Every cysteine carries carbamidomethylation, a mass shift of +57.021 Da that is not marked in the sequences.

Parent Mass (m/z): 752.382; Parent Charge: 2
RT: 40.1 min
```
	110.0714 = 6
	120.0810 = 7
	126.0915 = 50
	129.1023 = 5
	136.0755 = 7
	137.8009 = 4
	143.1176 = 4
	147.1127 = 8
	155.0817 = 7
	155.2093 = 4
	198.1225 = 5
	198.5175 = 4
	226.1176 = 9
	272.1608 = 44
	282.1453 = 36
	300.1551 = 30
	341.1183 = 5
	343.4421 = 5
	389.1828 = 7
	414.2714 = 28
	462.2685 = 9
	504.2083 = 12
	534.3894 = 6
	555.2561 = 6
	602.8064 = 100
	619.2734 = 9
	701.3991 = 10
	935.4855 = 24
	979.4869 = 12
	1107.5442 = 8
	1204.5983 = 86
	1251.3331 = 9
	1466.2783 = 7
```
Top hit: (ac)-KEPGAYDWTPAVK [0.98]
Matched intensity: 72%
Species: Homo sapiens
Residues whose order the peaks leave open: K1-E2, G4-A5, Y6-D7, W8-T9, P10-V12
Interpreted peaks:
602.8064: y11++
1204.5983: y11+
272.1608: a2+
282.1453: b2-H2O+
300.1551: b2+
414.2714: y4+
504.2083: int(PGAYD)
979.4869: y8+
701.3991: y6+
226.1176: int(PGA)
147.1127: y1+
1107.5442: y10+
389.1828: int(PGAY)
155.0817: int(PG)
136.0755: immonium Y
129.1023: y1-H2O+
143.1176: a1+

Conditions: Derived from Homo sapiens. The sample was digested using trypsin. Precursor fragmentation: HCD.